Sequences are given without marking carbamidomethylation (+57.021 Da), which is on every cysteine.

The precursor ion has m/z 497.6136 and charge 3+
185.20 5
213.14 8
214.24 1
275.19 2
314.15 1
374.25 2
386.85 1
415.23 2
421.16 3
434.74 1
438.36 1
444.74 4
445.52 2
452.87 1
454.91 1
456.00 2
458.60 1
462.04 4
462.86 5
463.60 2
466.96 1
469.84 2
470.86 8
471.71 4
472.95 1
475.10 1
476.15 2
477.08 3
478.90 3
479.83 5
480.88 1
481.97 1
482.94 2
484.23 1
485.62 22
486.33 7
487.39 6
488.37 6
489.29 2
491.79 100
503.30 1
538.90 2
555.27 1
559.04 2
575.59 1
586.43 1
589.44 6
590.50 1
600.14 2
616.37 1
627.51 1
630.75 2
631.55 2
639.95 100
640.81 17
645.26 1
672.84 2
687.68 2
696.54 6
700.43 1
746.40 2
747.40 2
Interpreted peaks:
589.44,y10^2
639.95,y11^2
696.54,y12^2
213.14,b2
485.62,b9-18^2
185.20,a2
491.79,prec-18^3
Likeliest peptide: VLTTSCNVLLN(+0.98)KK 95%
Elemental formula: C64H115N17O21S
Precursor error: +1.0 ppm
Bond coverage: 3 of 12
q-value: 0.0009
Stretches of unproven order: T4-K13

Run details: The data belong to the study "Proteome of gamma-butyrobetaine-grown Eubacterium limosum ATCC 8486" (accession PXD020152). The sample derives from Eubacterium limosum. Sample conditions: strain: ATCC 8486; genome: CP019962.1; material: cells; treatment: gamma-butyrobetaine as growth substrate; dose: 50 mM; medium: defined anaerobic low salt medium. The protein sample was treated with trypsin for digestion. Instrument | Orbitrap Fusion. MS2 resolution: low (0.5 m/z tolerance).